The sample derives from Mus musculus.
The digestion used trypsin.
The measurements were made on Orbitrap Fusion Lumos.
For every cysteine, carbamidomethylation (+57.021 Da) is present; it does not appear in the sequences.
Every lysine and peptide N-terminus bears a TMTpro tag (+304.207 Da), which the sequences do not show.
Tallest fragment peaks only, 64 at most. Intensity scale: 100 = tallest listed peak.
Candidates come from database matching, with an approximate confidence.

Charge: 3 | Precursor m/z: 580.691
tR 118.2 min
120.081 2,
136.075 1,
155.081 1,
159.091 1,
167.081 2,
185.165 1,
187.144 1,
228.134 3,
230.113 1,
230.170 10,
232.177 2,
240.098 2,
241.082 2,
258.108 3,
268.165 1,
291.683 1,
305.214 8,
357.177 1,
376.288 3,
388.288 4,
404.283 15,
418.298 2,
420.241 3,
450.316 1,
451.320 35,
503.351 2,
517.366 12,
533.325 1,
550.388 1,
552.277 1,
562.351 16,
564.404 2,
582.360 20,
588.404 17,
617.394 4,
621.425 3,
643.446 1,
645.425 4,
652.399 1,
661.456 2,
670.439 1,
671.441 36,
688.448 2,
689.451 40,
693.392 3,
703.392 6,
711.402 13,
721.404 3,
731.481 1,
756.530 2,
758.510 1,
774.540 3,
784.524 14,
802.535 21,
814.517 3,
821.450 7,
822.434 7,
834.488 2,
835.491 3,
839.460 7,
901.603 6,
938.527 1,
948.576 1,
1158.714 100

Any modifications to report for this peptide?
No modification to report.

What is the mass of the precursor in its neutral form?
Take the m/z, subtract 1.00728, multiply what remains by 3, and you get 1739.051 Da.

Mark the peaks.
451.320 → y1
582.360 → y2
291.683 → y2++
711.402 → y3
839.460 → y4
938.527 → y5
404.283 → b1
517.366 → b2
588.404 → b3
689.451 → b4
802.535 → b5
901.603 → b6
1158.714 → b8
693.392 → y3-H2O
821.450 → y4-H2O
822.434 → y4-NH3
671.441 → b4-H2O
784.524 → b5-H2O
376.288 → a1
661.456 → a4
774.540 → a5
228.134 → internal VQ
230.113 → internal QE-CO
240.098 → internal QE-H2O
258.108 → internal QE
357.177 → internal VQE
305.214 → tag ion

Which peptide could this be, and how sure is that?
VLATLVQEMK
Reliability: 99%

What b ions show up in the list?
b1, b2, b3, b4, b5, b6 and b8.